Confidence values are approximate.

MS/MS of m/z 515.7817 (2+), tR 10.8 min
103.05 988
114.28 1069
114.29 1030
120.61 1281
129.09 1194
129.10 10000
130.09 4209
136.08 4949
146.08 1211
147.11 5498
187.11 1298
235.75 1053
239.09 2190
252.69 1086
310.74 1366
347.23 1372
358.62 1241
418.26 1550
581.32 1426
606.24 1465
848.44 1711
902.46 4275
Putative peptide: KGTYYASLK
ID confidence: almost certain, 99%
Runners-up: none close
Calculated monoisotopic mass: 1029.5495 Da | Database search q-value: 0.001 | Neutral mass: 1029.549 Da | Residues whose order the peaks leave open: G2-Y4, S7-L8
Annotation: [(129.10, "y1-H2O"), (147.11, "y1"), (136.08, "Imm-Y"), (902.46, "y8"), (130.09, "y1-NH3"), (418.26, "y4"), (581.32, "y5"), (347.23, "y3")]

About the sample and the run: This one is from Clostridioides difficile 630. Cleavage enzyme: trypsin. The method of fragmentation was HCD.